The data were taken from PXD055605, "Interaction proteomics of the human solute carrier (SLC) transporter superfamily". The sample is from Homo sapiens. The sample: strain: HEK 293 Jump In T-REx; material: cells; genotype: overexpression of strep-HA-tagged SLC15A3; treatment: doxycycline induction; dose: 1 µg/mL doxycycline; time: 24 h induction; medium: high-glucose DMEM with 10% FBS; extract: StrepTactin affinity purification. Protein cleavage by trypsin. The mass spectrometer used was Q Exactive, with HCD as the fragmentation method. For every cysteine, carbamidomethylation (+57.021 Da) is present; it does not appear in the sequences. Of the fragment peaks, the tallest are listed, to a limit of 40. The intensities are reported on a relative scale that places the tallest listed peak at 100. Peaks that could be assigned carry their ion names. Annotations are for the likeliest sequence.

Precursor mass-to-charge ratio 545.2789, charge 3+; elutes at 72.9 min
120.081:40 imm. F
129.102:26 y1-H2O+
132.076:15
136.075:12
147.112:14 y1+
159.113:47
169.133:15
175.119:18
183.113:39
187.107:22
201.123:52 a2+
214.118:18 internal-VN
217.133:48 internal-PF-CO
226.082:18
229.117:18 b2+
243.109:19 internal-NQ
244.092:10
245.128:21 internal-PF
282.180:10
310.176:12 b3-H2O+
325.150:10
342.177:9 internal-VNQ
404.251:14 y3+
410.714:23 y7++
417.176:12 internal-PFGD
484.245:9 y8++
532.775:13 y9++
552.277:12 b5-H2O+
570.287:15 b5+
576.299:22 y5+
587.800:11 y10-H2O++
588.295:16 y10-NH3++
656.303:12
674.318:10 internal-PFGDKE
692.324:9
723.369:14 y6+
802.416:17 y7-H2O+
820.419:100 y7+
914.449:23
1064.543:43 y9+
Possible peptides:
#1 EVVNQPFPFGDKEK (high)
PTMs: none | Chemical formula: C75H112N18O23 | Calculated monoisotopic mass: 1632.8148 Da | Matched intensity: 70% | Cleavages seen: 8 of 13 | Residues whose order the peaks leave open: E1-V2, V3-Q5, G10-D11, K12-E13